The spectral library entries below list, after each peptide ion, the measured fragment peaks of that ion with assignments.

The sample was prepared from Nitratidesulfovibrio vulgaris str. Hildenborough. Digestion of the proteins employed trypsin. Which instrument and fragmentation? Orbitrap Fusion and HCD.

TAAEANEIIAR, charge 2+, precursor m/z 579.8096
1. (101.07 5)
2. (104.62 4)
3. (110.18 4)
4. (116.21 4)
5. (137.62 5)
6. (143.08 4) [internal AA]
7. (143.12 4)
8. (145.10 65) [a2]
9. (146.09 4)
10. (155.36 7)
11. (165.55 5)
12. (173.09 71) [b2]
13. (173.48 42)
14. (175.12 17) [y1]
15. (176.77 4)
16. (178.05 6)
17. (184.11 4)
18. (185.17 18)
19. (187.14 4)
20. (189.17 5)
21. (189.18 4)
22. (199.11 4)
23. (201.09 19) [internal AE]
24. (202.92 4)
25. (202.93 5)
26. (213.16 5)
27. (218.23 5)
28. (218.24 4)
29. (235.35 4)
30. (244.13 25) [b3]
31. (246.16 6) [y2]
32. (254.54 5)
33. (272.13 5) [internal AAE]
34. (276.10 5)
35. (300.73 4)
36. (300.75 5)
37. (328.59 4)
38. (345.23 7)
39. (355.16 5) [b4-18]
40. (359.24 19) [y3]
41. (360.73 4)
42. (373.17 5) [b4]
43. (472.33 18) [y4]
44. (550.56 4)
45. (570.30 29)
46. (571.32 20)
47. (572.33 21)
48. (587.28 5)
49. (601.37 15) [y5]
50. (621.46 4)
51. (685.36 6)
52. (686.37 16)
53. (715.41 51) [y6]
54. (786.45 84) [y7]
55. (811.48 4)
56. (814.41 6)
57. (831.43 5)
58. (897.48 7) [y8-18]
59. (915.49 47) [y8]
60. (928.50 17)
61. (946.45 28)
62. (969.50 4) [y9-17]
63. (986.53 100) [y9]
64. (1029.55 4)
Confidence: 0.99

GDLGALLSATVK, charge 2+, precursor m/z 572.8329
1. (101.07 4) [internal GA-28]
2. (129.07 3) [internal GA]
3. (129.10 6) [y1-18]
4. (136.08 30)
5. (147.11 16) [y1]
6. (147.87 4)
7. (147.88 15)
8. (147.88 12)
9. (171.11 6) [internal LG]
10. (173.06 5) [b2]
11. (173.48 20)
12. (173.49 5)
13. (175.12 5)
14. (186.09 4)
15. (197.13 4)
16. (201.12 6) [internal LS]
17. (216.10 3)
18. (233.09 4)
19. (234.65 4)
20. (242.15 16) [internal LGA]
21. (246.18 5) [y2]
22. (251.10 4)
23. (279.10 11)
24. (286.14 13) [b3]
25. (301.12 5)
26. (325.15 10) [b4-18]
27. (330.56 4)
28. (343.16 10) [b4]
29. (347.23 5) [y3]
30. (348.21 4)
31. (355.24 4) [internal LGAL]
32. (368.20 5)
33. (369.18 5)
34. (386.20 6) [a5]
35. (396.19 4) [b5-18]
36. (399.97 4)
37. (404.23 4)
38. (414.20 15) [b5]
39. (418.27 6) [y4]
40. (421.69 10)
41. (454.27 3)
42. (468.29 33)
43. (505.30 37) [y5]
44. (526.76 13)
45. (527.28 4) [b6]
46. (563.83 6) [precursor-18^2]
47. (581.38 6)
48. (590.30 4)
49. (596.34 3)
50. (618.38 61) [y6]
51. (630.29 4)
52. (705.33 4)
53. (731.47 74) [y7]
54. (743.37 4)
55. (796.47 13)
56. (802.51 33) [y8]
57. (841.52 4) [y9-18]
58. (842.38 6)
59. (859.53 100) [y9]
60. (867.51 5)
61. (886.50 3)
62. (972.61 9) [y10]
63. (1052.52 11)
64. (1111.09 3)
Confidence: 0.99

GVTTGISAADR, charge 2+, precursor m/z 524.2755
1. (105.01 13)
2. (105.01 12)
3. (110.57 10)
4. (110.61 16)
5. (110.61 11)
6. (116.63 10)
7. (116.67 19)
8. (123.18 10)
9. (123.24 17)
10. (129.10 44) [a2]
11. (130.34 11)
12. (130.34 11)
13. (130.38 19)
14. (130.39 10)
15. (130.39 11)
16. (138.09 10)
17. (138.16 14)
18. (138.17 13)
19. (155.95 11)
20. (155.98 14)
21. (156.00 10)
22. (157.10 66) [b2]
23. (166.20 17)
24. (173.48 100)
25. (173.49 27)
26. (175.12 14) [y1]
27. (177.46 10)
28. (177.47 14)
29. (178.05 18)
30. (187.11 11)
31. (189.85 11)
32. (189.92 12)
33. (203.65 12)
34. (203.72 12)
35. (203.73 12)
36. (210.03 16)
37. (212.04 13)
38. (219.02 13)
39. (219.10 11)
40. (236.26 10)
41. (236.28 13)
42. (236.29 11)
43. (255.54 10)
44. (255.55 10)
45. (274.12 15)
46. (277.21 11)
47. (277.29 12)
48. (301.92 12)
49. (333.18 13)
50. (399.31 12)
51. (411.21 66)
52. (442.49 10)
53. (462.22 11)
54. (519.25 35) [y5]
55. (561.29 31)
56. (604.27 37)
57. (689.36 65) [y7]
58. (724.36 17)
59. (752.23 10)
60. (790.41 14) [y8]
61. (821.41 35)
62. (891.46 12) [y9]
63. (892.46 14)
64. (949.46 12)
Confidence: 0.99